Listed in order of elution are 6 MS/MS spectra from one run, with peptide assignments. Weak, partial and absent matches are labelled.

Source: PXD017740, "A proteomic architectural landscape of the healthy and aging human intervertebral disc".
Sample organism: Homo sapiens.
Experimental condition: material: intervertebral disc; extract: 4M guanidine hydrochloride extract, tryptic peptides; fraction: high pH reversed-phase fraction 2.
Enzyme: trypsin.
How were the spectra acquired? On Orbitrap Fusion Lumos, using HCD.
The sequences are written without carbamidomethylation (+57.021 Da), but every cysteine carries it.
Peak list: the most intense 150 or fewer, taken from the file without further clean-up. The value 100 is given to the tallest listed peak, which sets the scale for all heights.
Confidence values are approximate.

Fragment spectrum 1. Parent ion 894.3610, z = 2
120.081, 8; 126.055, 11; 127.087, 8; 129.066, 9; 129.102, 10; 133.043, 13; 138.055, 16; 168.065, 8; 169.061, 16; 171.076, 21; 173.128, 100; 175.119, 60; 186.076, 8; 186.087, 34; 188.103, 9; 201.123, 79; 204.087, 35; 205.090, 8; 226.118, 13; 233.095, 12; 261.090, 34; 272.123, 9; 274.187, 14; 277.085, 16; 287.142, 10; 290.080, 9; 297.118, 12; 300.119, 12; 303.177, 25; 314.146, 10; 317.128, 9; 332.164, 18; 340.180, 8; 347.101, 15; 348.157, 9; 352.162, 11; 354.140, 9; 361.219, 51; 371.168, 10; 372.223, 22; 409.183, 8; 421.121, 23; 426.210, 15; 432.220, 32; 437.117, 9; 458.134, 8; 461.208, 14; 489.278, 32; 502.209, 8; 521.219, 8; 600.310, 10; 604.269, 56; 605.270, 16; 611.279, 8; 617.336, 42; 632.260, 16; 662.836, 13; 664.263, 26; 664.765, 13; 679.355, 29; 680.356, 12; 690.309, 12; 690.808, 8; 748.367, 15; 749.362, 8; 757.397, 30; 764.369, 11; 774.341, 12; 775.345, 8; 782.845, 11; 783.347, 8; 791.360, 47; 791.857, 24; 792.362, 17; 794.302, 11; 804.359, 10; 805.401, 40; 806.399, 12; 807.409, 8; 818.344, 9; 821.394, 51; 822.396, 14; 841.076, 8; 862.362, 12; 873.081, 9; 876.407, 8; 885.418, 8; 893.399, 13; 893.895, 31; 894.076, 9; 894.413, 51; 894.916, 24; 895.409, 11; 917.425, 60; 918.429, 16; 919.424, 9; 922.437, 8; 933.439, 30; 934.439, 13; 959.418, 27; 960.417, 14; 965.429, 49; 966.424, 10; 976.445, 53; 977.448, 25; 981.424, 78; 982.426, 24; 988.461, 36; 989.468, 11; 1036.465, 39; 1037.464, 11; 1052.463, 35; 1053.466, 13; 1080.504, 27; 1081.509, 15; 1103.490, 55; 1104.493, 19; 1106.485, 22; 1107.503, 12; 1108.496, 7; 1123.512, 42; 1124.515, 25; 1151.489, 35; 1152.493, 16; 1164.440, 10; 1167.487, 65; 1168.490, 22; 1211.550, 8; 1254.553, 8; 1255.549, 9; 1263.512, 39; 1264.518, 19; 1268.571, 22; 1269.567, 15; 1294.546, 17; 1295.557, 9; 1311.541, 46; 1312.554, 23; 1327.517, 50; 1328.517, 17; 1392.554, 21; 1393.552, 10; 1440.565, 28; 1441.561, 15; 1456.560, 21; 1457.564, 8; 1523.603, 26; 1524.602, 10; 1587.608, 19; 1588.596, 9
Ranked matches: {"TVMECDACGM[Oxidation]QQSVR": 0.99}
Elemental formula: C67H114N22O27S4
Specificity: one end was not made by the enzyme
Stretches of unproven order: T1-V2
Assigned peaks: 133.043: immonium C(cam), 173.128: a2, 175.119: y1, 201.123: b2, 274.187: y2, 332.164: b3, 347.101: CDA internal, 361.219: y3, 421.121: MEC internal, 461.208: b4, 489.278: y4, 600.310: y5-NH3, 617.336: y5, 632.260: y11-CH4SO++, 664.263: y11++, 664.765: y11++ isotope, 757.397: y7-CH4SO, 764.369: y6, 794.302: y13++, 804.359: y7-NH3, 821.394: y7, 822.396: y7 isotope, 862.362: p-CH4SO++, 917.425: y8-CH4SO, 918.429: y8-CH4SO isotope, 919.424: y8-CH4SO 2nd isotope, 981.424: y8, 982.426: y8 isotope, 988.461: y9-CH4SO, 989.468: y9-CH4SO isotope, 1052.463: y9, 1053.466: y9 isotope, 1103.490: y10-CH4SO, 1104.493: y10-CH4SO isotope, 1167.487: y10, 1168.490: y10 isotope, 1263.512: y11-CH4SO, 1264.518: y11-CH4SO isotope, 1327.517: y11, 1328.517: y11 isotope, 1392.554: y12-CH4SO, 1393.552: y12-CH4SO isotope, 1456.560: y12, 1457.564: y12 isotope, 1523.603: y13-CH4SO, 1524.602: y13-CH4SO isotope, 1587.608: y13

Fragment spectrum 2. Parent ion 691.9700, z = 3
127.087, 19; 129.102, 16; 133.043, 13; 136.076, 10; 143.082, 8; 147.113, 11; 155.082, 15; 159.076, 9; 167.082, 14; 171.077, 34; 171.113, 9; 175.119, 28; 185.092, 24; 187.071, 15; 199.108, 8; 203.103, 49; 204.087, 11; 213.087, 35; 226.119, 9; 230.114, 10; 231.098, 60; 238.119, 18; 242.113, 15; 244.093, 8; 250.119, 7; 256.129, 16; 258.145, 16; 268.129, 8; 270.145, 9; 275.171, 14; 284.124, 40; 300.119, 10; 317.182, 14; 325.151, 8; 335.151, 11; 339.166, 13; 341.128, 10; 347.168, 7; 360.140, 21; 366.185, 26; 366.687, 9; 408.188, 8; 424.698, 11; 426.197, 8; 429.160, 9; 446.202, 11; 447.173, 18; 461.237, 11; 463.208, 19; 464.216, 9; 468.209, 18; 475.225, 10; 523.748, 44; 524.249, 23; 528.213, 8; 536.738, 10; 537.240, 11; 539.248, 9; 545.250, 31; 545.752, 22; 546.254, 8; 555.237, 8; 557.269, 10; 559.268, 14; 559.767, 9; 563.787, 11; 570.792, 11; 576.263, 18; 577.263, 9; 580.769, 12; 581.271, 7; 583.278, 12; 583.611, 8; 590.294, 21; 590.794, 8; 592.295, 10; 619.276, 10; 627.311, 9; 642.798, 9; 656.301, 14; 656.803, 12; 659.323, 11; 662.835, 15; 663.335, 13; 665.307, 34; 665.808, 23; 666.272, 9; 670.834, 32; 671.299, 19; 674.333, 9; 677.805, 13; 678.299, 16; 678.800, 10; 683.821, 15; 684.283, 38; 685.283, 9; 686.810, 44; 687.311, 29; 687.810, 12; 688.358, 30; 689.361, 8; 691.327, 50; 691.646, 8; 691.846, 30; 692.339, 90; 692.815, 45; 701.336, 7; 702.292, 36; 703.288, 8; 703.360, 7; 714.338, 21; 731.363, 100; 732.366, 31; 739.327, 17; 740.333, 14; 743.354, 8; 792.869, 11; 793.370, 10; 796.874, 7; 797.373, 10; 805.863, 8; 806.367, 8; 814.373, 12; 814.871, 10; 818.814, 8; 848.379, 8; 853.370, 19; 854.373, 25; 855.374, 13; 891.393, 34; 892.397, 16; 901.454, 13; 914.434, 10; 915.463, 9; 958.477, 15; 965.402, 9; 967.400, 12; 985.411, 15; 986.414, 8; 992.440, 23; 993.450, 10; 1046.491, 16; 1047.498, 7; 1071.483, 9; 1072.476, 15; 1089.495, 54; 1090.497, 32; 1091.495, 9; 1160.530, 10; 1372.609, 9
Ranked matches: {"TEESPSAPDAPTCPK[Carbamyl]QCR": 0.90}
Elemental formula: C82H132N26O33S2
Stretches of unproven order: T1-E2, P5-A7, P8-D9, P14-K15
Assigned peaks: 133.043: immonium C(cam), 159.076: SA internal, 167.082: SP-H2O internal, 171.113: PT-CO internal, 175.119: y1, 185.092: SP internal, 187.071: DA internal, 199.108: PT internal, 203.103: a2, 213.087: b2-H2O, 231.098: b2, 238.119: PSA-H2O internal, 256.129: PSA internal, 270.145: APT internal, 284.124: APD internal, 335.151: y2, 360.140: b3, 366.185: y5++, 366.687: y5++ isotope, 429.160: b4-H2O, 446.202: y6++, 447.173: b4, 463.208: y3, 464.216: y3 isotope, 468.209: PSAPD internal, 536.738: y8-NH3++, 537.240: y8-NH3++ isotope, 539.248: PSAPDA internal, 545.250: y8++, 545.752: y8++ isotope, 546.254: y8++ 2nd isotope, 580.769: y9++, 581.271: y9++ isotope, 677.805: y11-H2O++, 678.299: y11-NH3++, 678.800: y11-NH3++ isotope, 684.283: b7-H2O, 685.283: b7-H2O isotope, 686.810: y11++, 687.311: y11++ isotope, 687.810: y11++ 2nd isotope, 702.292: b7, 714.338: y5-NH3, 731.363: y5, 732.366: y5 isotope, 805.863: y14-NH3++, 806.367: y14-NH3++ isotope, 814.373: y14++, 814.871: y14++ isotope, 891.393: y6, 892.397: y6 isotope, 967.400: b10-H2O, 985.411: b10, 986.414: b10 isotope, 992.440: y7, 993.450: y7 isotope, 1071.483: y8-H2O, 1072.476: y8-NH3, 1089.495: y8, 1090.497: y8 isotope, 1091.495: y8 2nd isotope, 1160.530: y9, 1372.609: y11

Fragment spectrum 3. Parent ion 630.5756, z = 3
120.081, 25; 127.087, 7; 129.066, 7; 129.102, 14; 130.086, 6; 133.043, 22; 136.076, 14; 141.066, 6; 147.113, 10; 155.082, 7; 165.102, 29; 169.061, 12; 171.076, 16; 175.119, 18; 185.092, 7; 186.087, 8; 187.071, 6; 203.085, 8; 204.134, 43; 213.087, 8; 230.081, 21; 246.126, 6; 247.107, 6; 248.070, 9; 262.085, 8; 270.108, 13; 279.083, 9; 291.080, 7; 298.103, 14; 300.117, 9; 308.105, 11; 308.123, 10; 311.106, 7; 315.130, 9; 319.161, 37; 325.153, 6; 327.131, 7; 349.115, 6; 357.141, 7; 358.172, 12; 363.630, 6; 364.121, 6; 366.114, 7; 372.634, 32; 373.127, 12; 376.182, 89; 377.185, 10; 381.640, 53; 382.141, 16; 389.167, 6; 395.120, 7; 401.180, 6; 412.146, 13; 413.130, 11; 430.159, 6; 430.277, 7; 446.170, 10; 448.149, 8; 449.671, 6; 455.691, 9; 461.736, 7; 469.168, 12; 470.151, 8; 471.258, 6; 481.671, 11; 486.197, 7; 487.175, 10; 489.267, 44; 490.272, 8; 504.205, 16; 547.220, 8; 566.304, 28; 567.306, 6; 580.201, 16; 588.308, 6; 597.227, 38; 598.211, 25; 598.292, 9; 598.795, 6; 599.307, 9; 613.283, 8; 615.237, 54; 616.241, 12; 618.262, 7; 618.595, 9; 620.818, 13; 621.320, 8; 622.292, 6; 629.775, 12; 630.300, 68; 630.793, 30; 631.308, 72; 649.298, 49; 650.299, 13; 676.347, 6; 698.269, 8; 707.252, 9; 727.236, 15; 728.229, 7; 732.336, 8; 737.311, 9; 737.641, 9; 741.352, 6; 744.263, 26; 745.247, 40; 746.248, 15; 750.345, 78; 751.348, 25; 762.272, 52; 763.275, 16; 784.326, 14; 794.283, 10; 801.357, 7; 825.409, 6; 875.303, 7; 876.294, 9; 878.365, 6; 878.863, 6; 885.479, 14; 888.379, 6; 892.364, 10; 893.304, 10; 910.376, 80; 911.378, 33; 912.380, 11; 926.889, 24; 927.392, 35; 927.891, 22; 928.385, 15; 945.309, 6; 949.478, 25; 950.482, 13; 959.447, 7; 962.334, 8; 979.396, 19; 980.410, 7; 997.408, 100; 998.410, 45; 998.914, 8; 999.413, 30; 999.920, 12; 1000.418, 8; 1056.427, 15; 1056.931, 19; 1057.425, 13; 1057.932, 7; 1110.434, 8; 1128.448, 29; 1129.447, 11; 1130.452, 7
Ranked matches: {"QGEN[Deamidated]GQM[Oxidation]MSCTCLGN[Deamidated]GK": 0.98}
Elemental formula: C70H116N22O31S4
Stretches of unproven order: Q1-G2
Assigned peaks: 129.102: y1-H2O, 130.086: y1-NH3, 133.043: immonium C(cam), 147.113: y1, 169.061: b2-NH3, 186.087: b2, 187.071: GE internal, 204.134: y2, 248.070: SC internal, 262.085: CT internal, 279.083: M[Oxidation]M internal, 298.103: b3-NH3, 315.130: b3, 319.161: y3, 325.153: y6++, 349.115: SCT internal, 358.172: y4-H2O, 366.114: M[Oxidation]MS internal, 376.182: y4, 377.185: y4 isotope, 412.146: b4-H2O, 413.130: b4-NH3, 430.159: b4, 446.170: CLGN[Deamidated] internal, 448.149: N[Deamidated]GQM[Oxidation] internal, 455.691: y8++, 469.168: b5-H2O, 470.151: b5-NH3, 487.175: b5, 489.267: y5, 490.272: y5 isotope, 597.227: b6-H2O, 598.211: b6-NH3, 615.237: b6, 616.241: b6 isotope, 649.298: y6, 650.299: y6 isotope, 698.269: b7-CH4SO, 732.336: y7-H2O, 744.263: b7-H2O, 745.247: b7-NH3, 746.248: b7-NH3 isotope, 750.345: y7, 751.348: y7 isotope, 762.272: b7, 763.275: b7 isotope, 875.303: b8-H2O, 876.294: b8-NH3, 892.364: y8-H2O, 910.376: y8, 911.378: y8 isotope, 912.380: y8 2nd isotope, 962.334: b9-H2O, 979.396: y9-H2O, 997.408: y9, 998.410: y9 isotope, 999.413: y9 2nd isotope, 1000.418: y9 3rd isotope, 1110.434: y10-H2O, 1128.448: y10, 1129.447: y10 isotope, 1130.452: y10 2nd isotope

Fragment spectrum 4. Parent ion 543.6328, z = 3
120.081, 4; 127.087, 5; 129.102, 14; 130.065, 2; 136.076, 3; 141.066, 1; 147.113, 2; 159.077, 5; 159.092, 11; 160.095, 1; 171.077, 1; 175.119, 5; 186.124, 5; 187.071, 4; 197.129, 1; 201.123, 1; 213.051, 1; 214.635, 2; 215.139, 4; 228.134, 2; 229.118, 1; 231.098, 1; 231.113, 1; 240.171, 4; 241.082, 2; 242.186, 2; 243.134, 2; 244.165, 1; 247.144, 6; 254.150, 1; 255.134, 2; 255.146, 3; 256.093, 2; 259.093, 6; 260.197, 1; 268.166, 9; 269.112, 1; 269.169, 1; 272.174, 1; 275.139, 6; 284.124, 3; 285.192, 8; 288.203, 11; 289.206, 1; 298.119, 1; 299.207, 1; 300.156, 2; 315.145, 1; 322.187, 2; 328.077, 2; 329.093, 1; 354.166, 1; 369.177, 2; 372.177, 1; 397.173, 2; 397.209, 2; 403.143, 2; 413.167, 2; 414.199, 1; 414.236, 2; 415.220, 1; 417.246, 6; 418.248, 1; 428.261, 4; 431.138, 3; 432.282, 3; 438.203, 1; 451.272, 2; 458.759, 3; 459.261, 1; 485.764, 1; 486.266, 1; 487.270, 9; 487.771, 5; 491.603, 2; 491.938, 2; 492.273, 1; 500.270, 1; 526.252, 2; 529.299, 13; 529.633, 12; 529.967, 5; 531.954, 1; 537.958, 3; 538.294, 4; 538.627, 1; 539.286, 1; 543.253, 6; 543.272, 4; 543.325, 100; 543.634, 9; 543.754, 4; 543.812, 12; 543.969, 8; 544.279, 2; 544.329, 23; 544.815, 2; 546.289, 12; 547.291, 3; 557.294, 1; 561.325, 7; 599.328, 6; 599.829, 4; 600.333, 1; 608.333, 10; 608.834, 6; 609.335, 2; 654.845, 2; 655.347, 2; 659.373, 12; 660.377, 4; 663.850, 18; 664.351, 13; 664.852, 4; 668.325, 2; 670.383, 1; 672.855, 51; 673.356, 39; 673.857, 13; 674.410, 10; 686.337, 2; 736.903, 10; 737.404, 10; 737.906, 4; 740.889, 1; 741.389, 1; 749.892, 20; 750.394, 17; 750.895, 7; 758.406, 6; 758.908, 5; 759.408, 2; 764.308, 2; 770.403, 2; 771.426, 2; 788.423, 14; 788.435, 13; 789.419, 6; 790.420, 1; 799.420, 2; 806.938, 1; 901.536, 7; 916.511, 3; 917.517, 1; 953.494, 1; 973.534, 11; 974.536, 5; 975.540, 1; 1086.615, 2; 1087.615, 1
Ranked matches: {"LK[Carbamyl]EEIGKELEELR": 0.85}
Elemental formula: C70H121N19O25
Stretches of unproven order: none
Assigned peaks: 175.119: y1, 186.124: GK internal, 215.139: EI-CO internal, 231.098: EE-CO internal, 241.082: EE-H2O internal, 243.134: EI internal, 259.093: EE internal, 268.166: b2-NH3, 269.169: b2-NH3 isotope, 285.192: b2, 288.203: y2, 289.206: y2 isotope, 299.207: IGK internal, 300.156: EIG internal, 354.166: EEI-H2O internal, 372.177: EEI internal, 397.209: b3-NH3, 414.236: b3, 417.246: y3, 418.248: y3 isotope, 458.759: y7++, 459.261: y7++ isotope, 485.764: b8++, 486.266: b8++ isotope, 487.270: y8++, 487.771: y8++ isotope, 500.270: KELE internal, 526.252: b4-NH3, 537.958: p-NH3+++, 538.294: p-NH3+++ isotope, 538.627: p-NH3+++ 2nd isotope, 543.634: p+++, 543.969: p+++ isotope, 546.289: y4, 547.291: y4 isotope, 599.328: y10-H2O++, 599.829: y10-H2O++ isotope, 600.333: y10-H2O++ 2nd isotope, 608.333: y10++, 608.834: y10++ isotope, 609.335: y10++ 2nd isotope, 659.373: y5, 660.377: y5 isotope, 663.850: y11-H2O++, 664.351: y11-H2O++ isotope, 664.852: y11-H2O++ 2nd isotope, 672.855: y11++, 673.356: y11++ isotope, 673.857: y11++ 2nd isotope, 749.892: y12-NH3++, 750.394: y12-NH3++ isotope, 750.895: y12-NH3++ 2nd isotope, 758.406: y12++, 758.908: y12++ isotope, 759.408: y12++ 2nd isotope, 770.403: y6-H2O, 788.423: y6, 789.419: y6 isotope, 790.420: y6 2nd isotope, 916.511: y7, 917.517: y7 isotope, 953.494: b8-NH3, 973.534: y8, 974.536: y8 isotope, 975.540: y8 2nd isotope, 1086.615: y9, 1087.615: y9 isotope

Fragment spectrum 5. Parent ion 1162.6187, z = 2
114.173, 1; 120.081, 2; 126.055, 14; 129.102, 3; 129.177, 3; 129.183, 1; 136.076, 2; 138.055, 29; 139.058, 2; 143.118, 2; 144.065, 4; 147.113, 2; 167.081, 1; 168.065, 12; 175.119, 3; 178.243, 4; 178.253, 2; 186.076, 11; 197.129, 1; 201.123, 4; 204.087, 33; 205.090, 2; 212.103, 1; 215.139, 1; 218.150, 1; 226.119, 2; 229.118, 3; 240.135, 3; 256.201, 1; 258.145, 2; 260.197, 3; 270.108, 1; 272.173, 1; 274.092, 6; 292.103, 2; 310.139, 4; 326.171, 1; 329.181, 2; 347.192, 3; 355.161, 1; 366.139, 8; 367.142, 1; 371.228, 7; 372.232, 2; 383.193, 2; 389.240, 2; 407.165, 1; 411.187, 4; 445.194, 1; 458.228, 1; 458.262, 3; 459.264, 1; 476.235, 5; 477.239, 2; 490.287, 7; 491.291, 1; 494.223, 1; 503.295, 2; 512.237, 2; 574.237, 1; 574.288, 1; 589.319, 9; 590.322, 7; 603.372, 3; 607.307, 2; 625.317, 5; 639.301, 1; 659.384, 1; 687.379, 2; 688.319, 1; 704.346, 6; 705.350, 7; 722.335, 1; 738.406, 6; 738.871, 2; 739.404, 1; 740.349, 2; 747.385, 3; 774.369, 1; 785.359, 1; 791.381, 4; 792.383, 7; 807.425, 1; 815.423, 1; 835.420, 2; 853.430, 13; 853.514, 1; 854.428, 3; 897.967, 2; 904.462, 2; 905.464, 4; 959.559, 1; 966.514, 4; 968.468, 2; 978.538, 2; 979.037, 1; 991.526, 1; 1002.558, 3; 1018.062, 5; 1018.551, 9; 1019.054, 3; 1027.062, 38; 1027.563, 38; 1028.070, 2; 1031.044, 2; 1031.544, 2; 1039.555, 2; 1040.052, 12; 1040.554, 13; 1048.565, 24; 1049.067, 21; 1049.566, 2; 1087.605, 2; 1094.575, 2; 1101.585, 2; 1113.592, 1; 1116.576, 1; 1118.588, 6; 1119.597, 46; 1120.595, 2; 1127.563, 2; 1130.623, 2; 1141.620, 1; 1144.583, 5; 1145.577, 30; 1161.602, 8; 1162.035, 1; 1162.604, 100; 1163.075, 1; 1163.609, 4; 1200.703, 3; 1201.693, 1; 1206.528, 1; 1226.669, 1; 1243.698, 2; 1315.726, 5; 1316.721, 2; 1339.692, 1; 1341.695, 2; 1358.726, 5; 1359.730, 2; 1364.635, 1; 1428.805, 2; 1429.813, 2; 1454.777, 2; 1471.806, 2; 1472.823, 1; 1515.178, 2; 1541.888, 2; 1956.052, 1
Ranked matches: {"DLPPDTTLLDLQNNK[Carbamyl]ITEIK": 0.75}
Assigned peaks: 129.102: y1-H2O, 147.113: y1, 201.123: a2, 229.118: b2, 260.197: y2, 310.139: PPD internal, 326.171: b3, 371.228: y3-H2O, 372.232: y3-H2O isotope, 389.240: y3, 411.187: PPDT internal, 490.287: y4, 491.291: y4 isotope, 512.237: PPDTT internal, 603.372: y5, 625.317: PPDTTL internal, 639.301: b6, 722.335: b7-H2O, 740.349: b7, 835.420: b8-H2O, 853.430: b8, 854.428: b8 isotope, 966.514: b9, 991.526: y17-NH3++, 1002.558: y8, 1039.555: y18-H2O++, 1040.052: y18-NH3++, 1040.554: y18-NH3++ isotope, 1048.565: y18++, 1049.067: y18++ isotope, 1049.566: y18++ 2nd isotope, 1113.592: y9-NH3, 1130.623: y9, 1226.669: y10-NH3, 1243.698: y10, 1341.695: y11-NH3, 1358.726: y11, 1359.730: y11 isotope, 1454.777: y12-NH3, 1471.806: y12

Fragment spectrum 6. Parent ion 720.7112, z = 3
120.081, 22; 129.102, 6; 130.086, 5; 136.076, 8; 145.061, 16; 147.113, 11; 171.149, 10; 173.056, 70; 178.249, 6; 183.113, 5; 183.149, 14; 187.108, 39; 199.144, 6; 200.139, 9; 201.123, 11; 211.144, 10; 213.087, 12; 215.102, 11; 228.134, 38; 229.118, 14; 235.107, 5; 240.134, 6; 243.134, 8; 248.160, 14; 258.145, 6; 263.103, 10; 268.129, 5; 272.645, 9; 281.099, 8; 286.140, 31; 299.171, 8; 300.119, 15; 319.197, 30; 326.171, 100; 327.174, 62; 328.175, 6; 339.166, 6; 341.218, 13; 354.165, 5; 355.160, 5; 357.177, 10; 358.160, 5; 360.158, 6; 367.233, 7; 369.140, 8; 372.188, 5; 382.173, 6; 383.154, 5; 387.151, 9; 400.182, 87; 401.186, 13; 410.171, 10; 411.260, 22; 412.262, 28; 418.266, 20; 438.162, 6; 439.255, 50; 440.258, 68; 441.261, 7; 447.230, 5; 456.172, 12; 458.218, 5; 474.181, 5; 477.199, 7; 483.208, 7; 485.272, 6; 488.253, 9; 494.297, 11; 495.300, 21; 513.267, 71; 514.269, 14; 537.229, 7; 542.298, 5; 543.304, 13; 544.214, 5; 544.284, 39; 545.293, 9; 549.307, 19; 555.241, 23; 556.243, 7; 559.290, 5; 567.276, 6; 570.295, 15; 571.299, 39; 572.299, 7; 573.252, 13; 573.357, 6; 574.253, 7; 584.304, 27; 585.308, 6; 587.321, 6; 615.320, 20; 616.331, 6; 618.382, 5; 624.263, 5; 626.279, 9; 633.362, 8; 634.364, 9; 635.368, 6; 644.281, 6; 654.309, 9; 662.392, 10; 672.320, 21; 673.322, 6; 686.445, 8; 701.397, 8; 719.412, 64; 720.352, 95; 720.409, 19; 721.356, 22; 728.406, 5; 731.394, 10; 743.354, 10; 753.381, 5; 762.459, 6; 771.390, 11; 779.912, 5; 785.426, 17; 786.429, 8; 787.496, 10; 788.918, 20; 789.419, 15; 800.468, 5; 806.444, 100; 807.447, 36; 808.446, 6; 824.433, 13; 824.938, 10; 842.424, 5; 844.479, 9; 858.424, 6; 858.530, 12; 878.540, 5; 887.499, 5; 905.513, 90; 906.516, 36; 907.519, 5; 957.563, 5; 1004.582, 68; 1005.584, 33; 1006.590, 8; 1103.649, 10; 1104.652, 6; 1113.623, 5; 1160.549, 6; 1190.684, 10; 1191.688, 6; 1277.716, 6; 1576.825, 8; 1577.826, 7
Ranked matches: {"[Carbamyl]-EINLAPDSSSVVVSGLMVATK": 0.90}
Elemental formula: C92H158N24O33S
Stretches of unproven order: P6-S8, S14-G15
Assigned peaks: 129.102: y1-H2O, 130.086: y1-NH3, 145.061: a1, 147.113: y1, 171.149: VV-CO internal, 173.056: b1, 187.108: SV internal, 199.144: VV internal, 200.139: IN-CO internal, 201.123: y4-NH3++, 213.087: PD internal, 228.134: IN internal, 248.160: y2, 258.145: a2, 268.129: b2-H2O, 286.140: b2, 299.171: NLA internal, 300.119: PDS internal, 319.197: y3, 341.218: INL internal, 372.188: a3, 382.173: b3-H2O, 383.154: b3-NH3, 387.151: PDSS internal, 400.182: b3, 401.186: b3 isotope, 418.266: y4, 474.181: PDSSS internal, 485.272: a4, 513.267: b4, 514.269: b4 isotope, 549.307: y5, 567.276: b5-NH3, 573.252: PDSSSV internal, 574.253: PDSSSV internal isotope, 584.304: b5, 585.308: b5 isotope, 662.392: y6, 701.397: y7-H2O, 779.912: y16-H2O++, 788.918: y16++, 789.419: y16++ isotope, 806.444: y8, 807.447: y8 isotope, 808.446: y8 2nd isotope, 824.433: y17++, 824.938: y17++ isotope, 887.499: y9-H2O, 905.513: y9, 906.516: y9 isotope, 907.519: y9 2nd isotope, 1004.582: y10, 1005.584: y10 isotope, 1006.590: y10 2nd isotope, 1103.649: y11, 1104.652: y11 isotope, 1190.684: y12, 1191.688: y12 isotope, 1277.716: y13, 1576.825: y16, 1577.826: y16 isotope